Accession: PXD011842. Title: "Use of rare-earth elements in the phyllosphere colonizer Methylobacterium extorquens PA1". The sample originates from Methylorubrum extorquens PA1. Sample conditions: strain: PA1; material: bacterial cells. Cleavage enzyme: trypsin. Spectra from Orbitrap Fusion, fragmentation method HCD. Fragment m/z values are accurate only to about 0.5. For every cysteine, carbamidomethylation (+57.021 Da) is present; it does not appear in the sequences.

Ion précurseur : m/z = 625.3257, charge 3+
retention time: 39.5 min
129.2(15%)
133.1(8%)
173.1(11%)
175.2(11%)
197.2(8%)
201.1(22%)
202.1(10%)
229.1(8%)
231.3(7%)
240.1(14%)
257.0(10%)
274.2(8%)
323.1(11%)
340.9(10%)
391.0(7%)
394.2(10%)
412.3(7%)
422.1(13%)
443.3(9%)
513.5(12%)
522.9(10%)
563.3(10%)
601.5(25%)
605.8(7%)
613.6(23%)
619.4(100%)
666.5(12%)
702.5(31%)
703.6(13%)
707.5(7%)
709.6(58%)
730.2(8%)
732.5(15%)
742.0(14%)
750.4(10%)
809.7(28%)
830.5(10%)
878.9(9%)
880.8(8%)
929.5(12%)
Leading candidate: QQTVSEATAQKIDAEVR (confidence 99%)
Error: +0.6 ppm; Matched intensity: 49%; Protein: ATP-dependent zinc metalloprotease FtsH (ftsH, A0A1S1P8X0); Location: 538-554; Measured neutral mass: 1872.955 Da; Order not fixed by the main ion series: T3-V4, S5-E6, A7-Q10, I12-E15
Annotation: 619.4 = parent-H2O^3, 709.6 = y13^2, 702.5 = y6, 809.7 = y15^2, 601.5 = y11^2, 703.6 = y6 isotope, 175.2 = y1, 522.9 = b10^2, 257.0 = b2, 830.5 = y7, 274.2 = y2